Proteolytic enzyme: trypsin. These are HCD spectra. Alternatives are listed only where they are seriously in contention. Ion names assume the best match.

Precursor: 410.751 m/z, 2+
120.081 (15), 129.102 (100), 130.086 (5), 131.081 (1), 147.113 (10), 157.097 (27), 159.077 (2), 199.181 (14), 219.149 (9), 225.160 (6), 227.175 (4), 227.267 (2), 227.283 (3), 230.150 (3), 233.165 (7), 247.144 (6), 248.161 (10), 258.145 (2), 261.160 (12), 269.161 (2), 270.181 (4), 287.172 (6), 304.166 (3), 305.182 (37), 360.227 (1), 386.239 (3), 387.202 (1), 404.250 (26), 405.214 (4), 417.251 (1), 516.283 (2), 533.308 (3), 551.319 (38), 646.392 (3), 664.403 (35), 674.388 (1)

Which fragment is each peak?
120.081  immonium F
129.102  a1
130.086  y1-NH3
131.081  internal GT-CO
147.113  y1
157.097  b1
159.077  internal GT
219.149  internal FV-CO
230.150  y2-H2O
233.165  internal LF-CO
247.144  internal FV
248.161  y2
258.145  internal VGT
261.160  internal LF
270.181  b2
287.172  y3-H2O
304.166  internal FVG
305.182  y3
360.227  internal LFV
386.239  y4-H2O
404.250  y4
405.214  internal FVGT
417.251  b3
533.308  y5-H2O
551.319  y5
646.392  y6-H2O
664.403  y6
674.388  b6

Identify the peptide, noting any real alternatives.
* (+43.01)-ILFVGTK 0.85

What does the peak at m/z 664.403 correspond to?
mz=664.403; ion=y6; description=the last 6 residues (LFVGTK), charge 1+